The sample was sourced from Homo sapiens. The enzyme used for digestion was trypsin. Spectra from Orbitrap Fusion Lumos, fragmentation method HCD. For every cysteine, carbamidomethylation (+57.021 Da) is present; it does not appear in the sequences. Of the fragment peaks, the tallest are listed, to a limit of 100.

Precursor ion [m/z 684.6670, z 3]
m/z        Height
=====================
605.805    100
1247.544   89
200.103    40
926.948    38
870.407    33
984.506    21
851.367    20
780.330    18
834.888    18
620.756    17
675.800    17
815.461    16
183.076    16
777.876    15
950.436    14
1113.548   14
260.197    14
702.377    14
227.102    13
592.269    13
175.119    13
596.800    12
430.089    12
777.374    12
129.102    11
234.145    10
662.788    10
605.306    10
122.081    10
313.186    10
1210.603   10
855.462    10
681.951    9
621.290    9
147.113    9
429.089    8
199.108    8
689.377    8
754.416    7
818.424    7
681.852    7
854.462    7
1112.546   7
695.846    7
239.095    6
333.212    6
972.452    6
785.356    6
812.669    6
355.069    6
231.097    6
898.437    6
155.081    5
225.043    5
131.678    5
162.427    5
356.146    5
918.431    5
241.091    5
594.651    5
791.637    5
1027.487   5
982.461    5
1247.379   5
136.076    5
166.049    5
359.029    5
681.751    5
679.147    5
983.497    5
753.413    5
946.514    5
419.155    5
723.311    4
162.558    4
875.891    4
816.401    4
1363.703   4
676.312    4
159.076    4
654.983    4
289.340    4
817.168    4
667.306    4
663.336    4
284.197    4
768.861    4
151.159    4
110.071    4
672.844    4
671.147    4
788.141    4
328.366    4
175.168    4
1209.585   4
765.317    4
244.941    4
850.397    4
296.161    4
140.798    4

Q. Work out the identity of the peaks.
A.
m/z 147.113: y1 +K
m/z 260.197: y2 +L
m/z 689.377: y6
m/z 818.424: y7 +E
m/z 946.514: y8 +K
m/z 695.846: y12²⁺
m/z 777.374: y13²⁺ +Y
m/z 834.888: y14²⁺ +D
m/z 870.407: y15²⁺ +A
m/z 926.948: y16²⁺ +L
m/z 200.103: b2 +AQ
m/z 313.186: b3 +L
m/z 129.102: y1-H2O
m/z 768.861: y13-NH3²⁺
m/z 918.431: y16-NH3²⁺
m/z 982.461: y17-NH3²⁺
m/z 183.076: b2-NH3
m/z 296.161: b3-NH3
m/z 136.076: imm. Y
m/z 777.876: y13²⁺ iso1

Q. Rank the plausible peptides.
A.
#1 AQLADYSDQNKESVQDLK (high, 99%)

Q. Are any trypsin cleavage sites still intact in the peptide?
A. 1 missed: after K11.

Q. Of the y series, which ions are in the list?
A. y1, y2, y6, y7, y8, y12, y13, y14, y15 and y16.

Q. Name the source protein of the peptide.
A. Syntaxin-binding protein 4 (STXBP4, Q6ZWJ1), residues 386 to 403.